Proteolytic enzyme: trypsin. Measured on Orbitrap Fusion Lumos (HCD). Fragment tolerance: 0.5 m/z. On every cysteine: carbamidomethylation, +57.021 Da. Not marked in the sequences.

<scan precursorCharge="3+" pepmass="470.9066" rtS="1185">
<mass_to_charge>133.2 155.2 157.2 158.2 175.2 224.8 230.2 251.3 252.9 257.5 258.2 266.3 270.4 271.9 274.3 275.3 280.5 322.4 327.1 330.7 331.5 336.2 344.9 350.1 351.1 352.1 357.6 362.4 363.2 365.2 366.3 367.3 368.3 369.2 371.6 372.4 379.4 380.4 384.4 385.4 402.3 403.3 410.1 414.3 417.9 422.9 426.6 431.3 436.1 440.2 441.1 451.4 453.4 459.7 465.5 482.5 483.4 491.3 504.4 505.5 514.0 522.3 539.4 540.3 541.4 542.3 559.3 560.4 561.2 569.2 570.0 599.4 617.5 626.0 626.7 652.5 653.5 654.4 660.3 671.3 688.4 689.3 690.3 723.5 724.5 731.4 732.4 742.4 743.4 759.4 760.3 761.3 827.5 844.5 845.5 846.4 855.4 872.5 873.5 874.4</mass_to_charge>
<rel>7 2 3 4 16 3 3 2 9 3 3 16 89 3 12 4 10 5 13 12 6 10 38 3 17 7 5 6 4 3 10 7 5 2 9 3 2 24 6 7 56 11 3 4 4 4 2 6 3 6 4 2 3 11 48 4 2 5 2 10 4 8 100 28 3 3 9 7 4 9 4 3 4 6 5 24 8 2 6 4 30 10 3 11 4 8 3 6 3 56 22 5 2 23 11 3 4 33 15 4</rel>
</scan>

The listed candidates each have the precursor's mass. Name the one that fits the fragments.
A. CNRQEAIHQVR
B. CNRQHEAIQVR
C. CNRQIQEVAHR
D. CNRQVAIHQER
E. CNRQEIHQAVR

Selected: A, CNRQEAIHQVR. How many b and y ions match? 22 for A, 12 for B, 11 for C, 9 for D and 13 for E.

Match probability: 99%
Fragment ions: 157.2 -> y(1)-H2O, 175.2 -> y(1), 270.4 -> y(4)^2, 274.3 -> y(2), 280.5 -> b(4)^2, 327.1 -> y(5)^2, 344.9 -> b(5)^2, 380.4 -> b(6)^2, 402.3 -> y(3), 403.3 -> y(3) 13C, 431.3 -> b(3), 505.5 -> b(8)^2, 539.4 -> y(4), 540.3 -> y(4) 13C, 542.3 -> b(4)-NH3, 559.3 -> b(4), 569.2 -> y(9)^2 or b(9)^2, 626.0 -> y(10)^2, 652.5 -> y(5), 653.5 -> y(5) 13C, 688.4 -> b(5), 689.3 -> b(5) 13C, 723.5 -> y(6), 724.5 -> y(6) 13C, 759.4 -> b(6), 760.3 -> b(6) 13C, 872.5 -> b(7), 873.5 -> b(7) 13C